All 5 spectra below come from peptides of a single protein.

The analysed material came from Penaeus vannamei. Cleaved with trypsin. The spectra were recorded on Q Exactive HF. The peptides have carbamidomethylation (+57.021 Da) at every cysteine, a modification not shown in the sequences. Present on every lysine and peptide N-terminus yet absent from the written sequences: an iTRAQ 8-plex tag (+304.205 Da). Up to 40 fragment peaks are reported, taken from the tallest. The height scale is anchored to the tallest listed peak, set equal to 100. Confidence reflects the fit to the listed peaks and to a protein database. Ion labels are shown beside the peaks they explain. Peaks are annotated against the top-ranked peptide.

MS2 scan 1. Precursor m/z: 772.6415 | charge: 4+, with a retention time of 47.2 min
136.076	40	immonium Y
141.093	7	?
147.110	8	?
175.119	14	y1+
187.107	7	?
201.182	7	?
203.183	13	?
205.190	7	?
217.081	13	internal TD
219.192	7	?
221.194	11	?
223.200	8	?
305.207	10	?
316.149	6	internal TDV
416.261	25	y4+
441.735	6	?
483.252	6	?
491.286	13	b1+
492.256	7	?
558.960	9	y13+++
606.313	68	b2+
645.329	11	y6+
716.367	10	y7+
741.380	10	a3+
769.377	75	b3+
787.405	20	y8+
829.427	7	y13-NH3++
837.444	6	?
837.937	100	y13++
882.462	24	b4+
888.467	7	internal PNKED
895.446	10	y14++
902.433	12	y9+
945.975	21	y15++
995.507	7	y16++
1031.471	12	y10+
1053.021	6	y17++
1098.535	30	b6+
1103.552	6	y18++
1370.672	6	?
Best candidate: WDYITDVTDPNKEDAANDAAVR
Est. probability: 99%
Next best: none

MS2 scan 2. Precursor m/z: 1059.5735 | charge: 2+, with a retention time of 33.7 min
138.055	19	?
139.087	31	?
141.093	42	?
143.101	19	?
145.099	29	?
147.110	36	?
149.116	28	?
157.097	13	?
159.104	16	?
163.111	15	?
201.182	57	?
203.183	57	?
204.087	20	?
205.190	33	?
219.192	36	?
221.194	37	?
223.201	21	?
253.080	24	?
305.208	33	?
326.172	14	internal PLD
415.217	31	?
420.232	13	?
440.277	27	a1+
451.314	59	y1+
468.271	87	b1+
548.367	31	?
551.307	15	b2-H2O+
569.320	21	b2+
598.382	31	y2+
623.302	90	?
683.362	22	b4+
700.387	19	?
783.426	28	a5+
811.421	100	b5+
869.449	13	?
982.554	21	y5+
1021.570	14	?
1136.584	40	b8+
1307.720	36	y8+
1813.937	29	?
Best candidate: YTGGQPLDQQQFK
Est. probability: 99%
Next best: none

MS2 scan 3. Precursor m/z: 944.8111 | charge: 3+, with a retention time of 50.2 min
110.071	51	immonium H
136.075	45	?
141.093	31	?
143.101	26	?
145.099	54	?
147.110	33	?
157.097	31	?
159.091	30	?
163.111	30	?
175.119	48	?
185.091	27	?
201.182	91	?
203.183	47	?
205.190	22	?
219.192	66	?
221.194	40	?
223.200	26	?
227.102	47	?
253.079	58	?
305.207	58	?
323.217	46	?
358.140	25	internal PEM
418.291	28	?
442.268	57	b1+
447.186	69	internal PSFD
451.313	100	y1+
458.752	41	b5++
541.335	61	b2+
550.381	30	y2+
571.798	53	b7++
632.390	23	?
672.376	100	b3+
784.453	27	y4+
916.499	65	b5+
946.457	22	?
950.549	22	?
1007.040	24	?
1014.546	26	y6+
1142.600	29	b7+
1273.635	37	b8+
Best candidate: HVMPFPEMPSFDVTESM[Oxidation]VK
Est. probability: 99%
Next best: none

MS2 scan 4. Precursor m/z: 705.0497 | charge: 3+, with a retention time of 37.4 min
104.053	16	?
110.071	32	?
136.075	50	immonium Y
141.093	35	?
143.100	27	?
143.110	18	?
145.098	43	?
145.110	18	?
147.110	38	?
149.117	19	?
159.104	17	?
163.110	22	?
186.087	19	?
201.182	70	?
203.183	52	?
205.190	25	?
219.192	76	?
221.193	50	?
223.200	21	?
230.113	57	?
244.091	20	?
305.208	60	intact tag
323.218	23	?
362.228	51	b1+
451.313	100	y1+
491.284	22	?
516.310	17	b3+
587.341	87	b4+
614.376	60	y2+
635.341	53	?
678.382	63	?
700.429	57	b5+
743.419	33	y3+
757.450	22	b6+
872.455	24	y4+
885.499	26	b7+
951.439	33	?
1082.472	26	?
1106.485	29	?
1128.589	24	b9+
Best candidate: GPGALGQQDLEEYK
Est. probability: 99%
Next best: none

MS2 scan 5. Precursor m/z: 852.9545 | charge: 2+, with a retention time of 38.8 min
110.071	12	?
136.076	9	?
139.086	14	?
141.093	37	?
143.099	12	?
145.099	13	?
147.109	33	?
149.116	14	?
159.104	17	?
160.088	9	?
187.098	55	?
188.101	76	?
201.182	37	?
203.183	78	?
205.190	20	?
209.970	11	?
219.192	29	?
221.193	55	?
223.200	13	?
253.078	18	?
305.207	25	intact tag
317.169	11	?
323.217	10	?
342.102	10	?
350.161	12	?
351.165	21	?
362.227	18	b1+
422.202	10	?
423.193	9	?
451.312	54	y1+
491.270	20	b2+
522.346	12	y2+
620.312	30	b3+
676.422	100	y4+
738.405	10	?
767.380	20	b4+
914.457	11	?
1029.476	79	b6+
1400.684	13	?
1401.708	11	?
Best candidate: GEEFFDPGAK
Est. probability: 99%
Next best: none

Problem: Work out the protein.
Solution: Angiotensin-converting enzyme (C7M84_002895, A0A3R7PPB7).

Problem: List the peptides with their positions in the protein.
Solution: WDYITDVTDPNKEDAANDAAVR (20-41), GPGALGQQDLEEYK (77-90), YTGGQPLDQQQFK (175-187), HVMPFPEMPSFDVTESMVK (246-264), GEEFFDPGAK (399-408).

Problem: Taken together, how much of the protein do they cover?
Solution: Covered residues: 78/472 (17%).